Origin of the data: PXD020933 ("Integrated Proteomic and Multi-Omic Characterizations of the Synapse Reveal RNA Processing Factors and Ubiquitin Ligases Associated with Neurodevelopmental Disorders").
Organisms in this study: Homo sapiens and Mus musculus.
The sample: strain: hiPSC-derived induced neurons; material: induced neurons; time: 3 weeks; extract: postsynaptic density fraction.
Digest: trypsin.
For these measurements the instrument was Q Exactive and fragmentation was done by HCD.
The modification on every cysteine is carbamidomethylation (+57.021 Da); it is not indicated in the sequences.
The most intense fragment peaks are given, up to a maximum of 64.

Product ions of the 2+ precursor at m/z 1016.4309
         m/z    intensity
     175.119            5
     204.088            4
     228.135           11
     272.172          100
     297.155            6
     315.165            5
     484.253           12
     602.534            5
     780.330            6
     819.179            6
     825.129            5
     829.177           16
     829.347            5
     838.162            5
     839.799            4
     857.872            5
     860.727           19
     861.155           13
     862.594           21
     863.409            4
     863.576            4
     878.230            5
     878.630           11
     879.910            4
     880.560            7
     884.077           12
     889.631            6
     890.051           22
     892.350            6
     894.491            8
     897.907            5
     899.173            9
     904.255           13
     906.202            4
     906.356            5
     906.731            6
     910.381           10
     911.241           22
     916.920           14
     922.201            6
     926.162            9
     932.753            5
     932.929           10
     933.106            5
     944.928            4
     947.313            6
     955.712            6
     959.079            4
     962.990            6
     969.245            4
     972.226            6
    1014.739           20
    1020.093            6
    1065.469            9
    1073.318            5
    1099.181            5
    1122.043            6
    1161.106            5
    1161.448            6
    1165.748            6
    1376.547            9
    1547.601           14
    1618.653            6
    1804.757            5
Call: VQSVAGNSQCGDCGQPDPR
Chance of being right: 90%
Could also be: none
Modifications: only the fixed ones | Monoisotopic mass: 2030.8534 Da | Error: -3.0 ppm | Share of listed intensity explained: 30% | Cleavages seen: 10 of 18 | Precursor neutral mass: 2030.847 Da
Peak labels:
175.119	y1
272.172	y2
484.253	y4
829.347	y7
1161.448	y10
1376.547	y12
1547.601	y14
1618.653	y15
1804.757	y17
228.135	b2
315.165	b3
297.155	b3-H2O